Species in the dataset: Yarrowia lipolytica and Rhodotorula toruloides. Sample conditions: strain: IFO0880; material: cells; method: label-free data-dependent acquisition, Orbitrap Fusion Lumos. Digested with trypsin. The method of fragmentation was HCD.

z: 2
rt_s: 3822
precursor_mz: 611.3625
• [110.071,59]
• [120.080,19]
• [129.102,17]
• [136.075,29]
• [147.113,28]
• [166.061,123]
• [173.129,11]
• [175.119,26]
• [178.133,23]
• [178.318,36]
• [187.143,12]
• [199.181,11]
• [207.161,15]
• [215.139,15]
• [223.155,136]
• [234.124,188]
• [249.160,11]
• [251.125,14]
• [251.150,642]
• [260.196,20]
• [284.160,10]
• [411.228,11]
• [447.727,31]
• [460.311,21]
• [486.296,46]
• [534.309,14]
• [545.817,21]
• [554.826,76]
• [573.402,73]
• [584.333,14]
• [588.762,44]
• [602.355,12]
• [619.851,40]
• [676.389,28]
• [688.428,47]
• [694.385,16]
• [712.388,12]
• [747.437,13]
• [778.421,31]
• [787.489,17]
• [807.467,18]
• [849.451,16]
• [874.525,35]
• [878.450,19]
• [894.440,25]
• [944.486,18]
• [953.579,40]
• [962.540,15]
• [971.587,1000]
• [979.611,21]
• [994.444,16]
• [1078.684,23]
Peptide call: LHPSVN[+0.9840]LSILK
Confidence in the match: near certain, 99%
Other candidates: none in contention
Mass error: -2.0 ppm
Matched intensity: 72%
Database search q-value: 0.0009
Precursor neutral mass: 1220.710 Da
Order taken from the database: none
Matched peaks: y1 147.113 | y2 260.196 | y4 460.311 | y5 573.402 | y6 688.428 | y7 787.489 | y8 874.525 | y9 971.587 | y9^2+ 486.296 | y10^2+ 554.826 | b2 251.150 | b5 534.309 | b8 849.451 | b9 962.540 | y1-H2O 129.102 | y9-H2O 953.579 | y10-H2O^2+ 545.817 | a2 223.155 | precursor-H2O^2+ 602.355 | internal PSV 284.160 | imm. H 110.071